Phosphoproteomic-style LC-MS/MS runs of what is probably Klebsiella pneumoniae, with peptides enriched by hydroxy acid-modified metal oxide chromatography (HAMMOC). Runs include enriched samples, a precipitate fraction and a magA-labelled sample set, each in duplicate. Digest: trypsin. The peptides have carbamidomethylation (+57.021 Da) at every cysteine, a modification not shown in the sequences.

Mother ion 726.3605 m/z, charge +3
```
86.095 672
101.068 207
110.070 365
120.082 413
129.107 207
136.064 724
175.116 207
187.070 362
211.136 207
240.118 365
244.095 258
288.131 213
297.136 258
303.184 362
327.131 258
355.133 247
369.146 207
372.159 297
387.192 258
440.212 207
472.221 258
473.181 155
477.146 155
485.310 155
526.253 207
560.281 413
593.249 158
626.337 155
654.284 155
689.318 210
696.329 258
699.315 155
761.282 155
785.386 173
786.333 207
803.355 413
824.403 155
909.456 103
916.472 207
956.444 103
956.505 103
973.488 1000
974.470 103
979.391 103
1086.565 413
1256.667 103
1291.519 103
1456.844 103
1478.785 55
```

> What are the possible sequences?
GEMQQTVFGILGINEQEQR - 99%

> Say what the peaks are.
imm(L/I) 86.095
imm(F) 120.082
y(1) 175.116
b(2) 187.070
internal NE 244.095
y(2) 303.184
internal NEQ 372.159
y(4) 560.281
y(5) 689.318
y(6)-NH3 786.333
y(6) 803.355
y(7) 916.472
y(8)-NH3 956.444
y(8) 973.488
y(9) 1086.565
y(11) 1256.667

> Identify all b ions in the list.
b2.